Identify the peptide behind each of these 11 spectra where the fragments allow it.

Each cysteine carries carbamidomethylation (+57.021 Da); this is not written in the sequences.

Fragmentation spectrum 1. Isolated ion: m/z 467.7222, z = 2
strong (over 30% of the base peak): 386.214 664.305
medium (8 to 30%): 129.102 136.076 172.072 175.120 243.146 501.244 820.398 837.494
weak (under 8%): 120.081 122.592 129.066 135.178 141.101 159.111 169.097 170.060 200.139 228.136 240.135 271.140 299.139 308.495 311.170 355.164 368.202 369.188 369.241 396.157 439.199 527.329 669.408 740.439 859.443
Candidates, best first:
* NGVYDPNR [95%]
Mods: none
Cleavages seen: 6 of 7
Order taken from the database: P6-N7
Peak annotations: 136.08 imm Y | 172.07 b2 | 175.12 y1 | 243.15 a3 | 271.14 b3 | 368.20 y3-H2O | 369.19 y3-NH3 | 386.21 y3 | 501.24 y4 | 664.31 y5 | 820.40 y7

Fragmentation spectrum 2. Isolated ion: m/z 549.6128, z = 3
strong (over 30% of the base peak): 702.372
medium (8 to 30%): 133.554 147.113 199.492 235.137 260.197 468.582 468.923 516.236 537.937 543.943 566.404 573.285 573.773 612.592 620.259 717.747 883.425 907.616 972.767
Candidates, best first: unassigned

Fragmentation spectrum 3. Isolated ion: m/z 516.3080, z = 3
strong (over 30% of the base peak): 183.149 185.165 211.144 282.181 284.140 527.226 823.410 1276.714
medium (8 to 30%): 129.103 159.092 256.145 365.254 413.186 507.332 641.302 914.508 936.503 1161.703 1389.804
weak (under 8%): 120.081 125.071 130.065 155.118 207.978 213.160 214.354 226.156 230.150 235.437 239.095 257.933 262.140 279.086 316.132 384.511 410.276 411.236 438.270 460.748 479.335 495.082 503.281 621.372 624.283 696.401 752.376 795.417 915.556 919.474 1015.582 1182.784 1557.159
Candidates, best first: no reliable match

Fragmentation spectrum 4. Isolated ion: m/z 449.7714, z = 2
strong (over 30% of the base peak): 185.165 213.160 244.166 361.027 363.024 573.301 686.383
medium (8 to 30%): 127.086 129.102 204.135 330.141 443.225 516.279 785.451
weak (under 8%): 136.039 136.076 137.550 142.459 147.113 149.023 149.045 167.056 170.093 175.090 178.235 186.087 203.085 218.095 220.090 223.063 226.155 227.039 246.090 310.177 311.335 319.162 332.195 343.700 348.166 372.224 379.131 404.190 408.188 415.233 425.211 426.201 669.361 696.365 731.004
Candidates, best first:
* IVIGSGQPK [98%]
Mods: none
Cleavages seen: 7 of 8
Order taken from the database: S5-G6
Peak annotations: 129.10 y1-H2O | 147.11 y1 | 185.17 a2 | 186.09 internal GQ | 213.16 b2 | 226.16 y2-H2O | 244.17 y2 | 330.14 internal GSGQ | 372.22 y3 | 516.28 y5 | 573.30 y6 | 669.36 y7-NH3 | 686.38 y7 | 785.45 y8

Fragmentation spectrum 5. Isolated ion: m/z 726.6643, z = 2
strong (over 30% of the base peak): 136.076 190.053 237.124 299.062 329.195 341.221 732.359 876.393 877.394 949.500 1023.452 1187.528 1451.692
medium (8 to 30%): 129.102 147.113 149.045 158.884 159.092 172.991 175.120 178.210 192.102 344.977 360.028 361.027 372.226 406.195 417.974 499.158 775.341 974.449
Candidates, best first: unknown

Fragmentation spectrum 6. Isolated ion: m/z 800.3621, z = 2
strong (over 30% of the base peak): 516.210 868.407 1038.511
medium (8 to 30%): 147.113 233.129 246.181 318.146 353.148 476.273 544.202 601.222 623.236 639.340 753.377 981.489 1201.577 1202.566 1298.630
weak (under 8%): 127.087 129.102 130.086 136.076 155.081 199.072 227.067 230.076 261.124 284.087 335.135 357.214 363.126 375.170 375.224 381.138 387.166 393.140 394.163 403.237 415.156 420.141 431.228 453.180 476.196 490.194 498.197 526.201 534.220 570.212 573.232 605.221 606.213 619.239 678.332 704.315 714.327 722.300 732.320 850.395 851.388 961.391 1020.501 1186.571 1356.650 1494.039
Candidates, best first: no confident match

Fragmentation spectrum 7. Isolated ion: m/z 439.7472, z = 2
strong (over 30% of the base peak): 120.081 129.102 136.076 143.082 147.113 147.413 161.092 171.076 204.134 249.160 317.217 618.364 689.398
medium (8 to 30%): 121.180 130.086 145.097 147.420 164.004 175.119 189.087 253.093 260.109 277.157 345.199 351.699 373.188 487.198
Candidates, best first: unknown

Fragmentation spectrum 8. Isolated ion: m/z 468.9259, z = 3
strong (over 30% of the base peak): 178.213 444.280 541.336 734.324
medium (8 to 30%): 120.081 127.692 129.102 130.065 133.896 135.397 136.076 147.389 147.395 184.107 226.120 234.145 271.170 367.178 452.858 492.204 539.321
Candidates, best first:
* QWGHIEIPPISK [90%]
Mods: none
Cleavages seen: 3 of 11
Order taken from the database: Q1-I7, P9-I10, S11-K12
Peak annotations: 129.10 y1-H2O | 234.15 y2 | 271.17 y5 2+ | 367.18 b6-H2O 2+ | 444.28 y4 | 492.20 b4-NH3 | 541.34 y5 | 734.32 b6-NH3

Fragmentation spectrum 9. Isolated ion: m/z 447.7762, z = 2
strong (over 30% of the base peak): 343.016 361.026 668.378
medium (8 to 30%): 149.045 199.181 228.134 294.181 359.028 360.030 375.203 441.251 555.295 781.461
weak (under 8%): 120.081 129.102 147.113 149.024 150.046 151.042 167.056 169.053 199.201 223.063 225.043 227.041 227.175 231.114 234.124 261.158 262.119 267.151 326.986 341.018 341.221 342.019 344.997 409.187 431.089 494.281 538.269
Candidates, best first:
* LLLNFFK [90%]
* ILINFFK [5%]
Mods: none
Cleavages seen: 6 of 6
Order taken from the database: none
Peak annotations (first sequence): 120.08 imm F | 129.10 y1-H2O | 147.11 y1 | 199.18 a2 | 227.18 b2 | 294.18 y2 | 341.22 internal LLN | 375.20 internal LNF | 409.19 internal NFF | 441.25 y3 | 538.27 y4-NH3 | 555.30 y4 | 668.38 y5 | 781.46 y6

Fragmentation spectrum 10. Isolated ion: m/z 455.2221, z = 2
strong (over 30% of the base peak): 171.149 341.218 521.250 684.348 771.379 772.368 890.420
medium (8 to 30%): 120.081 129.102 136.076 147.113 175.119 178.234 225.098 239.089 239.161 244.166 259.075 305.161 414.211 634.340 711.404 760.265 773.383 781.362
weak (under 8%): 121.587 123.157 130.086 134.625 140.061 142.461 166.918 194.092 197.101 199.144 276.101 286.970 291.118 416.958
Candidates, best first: unassigned

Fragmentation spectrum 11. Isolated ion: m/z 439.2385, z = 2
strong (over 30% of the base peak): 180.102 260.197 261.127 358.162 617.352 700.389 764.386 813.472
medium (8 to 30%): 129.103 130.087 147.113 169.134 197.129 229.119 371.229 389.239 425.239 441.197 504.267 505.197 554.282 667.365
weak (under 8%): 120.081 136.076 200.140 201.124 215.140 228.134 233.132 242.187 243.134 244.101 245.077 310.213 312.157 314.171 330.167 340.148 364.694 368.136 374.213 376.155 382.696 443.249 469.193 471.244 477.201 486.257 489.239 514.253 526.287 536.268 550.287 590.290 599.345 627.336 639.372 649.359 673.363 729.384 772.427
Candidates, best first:
* LM(ox)LDELK [98%]
Mods: oxidation on M2
Cleavages seen: 6 of 6
Order taken from the database: none
Peak annotations: 129.10 y1-H2O | 130.09 y1-NH3 | 147.11 y1 | 197.13 b2-CH4SO | 201.12 internal LD-CO | 215.14 internal EL-CO | 229.12 internal LD | 233.13 a2 | 242.19 y2-H2O | 243.13 internal EL | 245.08 internal DE | 260.20 y2 | 261.13 b2 | 310.21 b3-CH4SO | 340.15 internal LDE-H2O | 358.16 internal LDE | 371.23 y3-H2O | 374.21 b3 | 376.16 internal M(ox)LD | 382.70 y6 2+ | 389.24 y3 | 425.24 b4-CH4SO | 471.24 internal LDEL | 486.26 y4-H2O | 489.24 b4 | 504.27 y4 | 505.20 internal M(ox)LDE | 554.28 b5-CH4SO | 599.35 y5-H2O | 617.35 y5 | 667.37 b6-CH4SO | 700.39 y6-CH4SO | 764.39 y6

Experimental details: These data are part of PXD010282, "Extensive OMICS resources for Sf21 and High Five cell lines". Organisms in this study: Spodoptera frugiperda and Trichoplusia ni. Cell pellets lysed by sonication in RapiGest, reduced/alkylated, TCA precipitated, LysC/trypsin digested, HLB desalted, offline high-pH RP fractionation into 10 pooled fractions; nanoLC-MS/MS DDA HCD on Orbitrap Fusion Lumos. The digesting enzyme was trypsin. These are deconvoluted peaks, so an ion of higher charge, the precursor included, can appear at its 1+ m/z.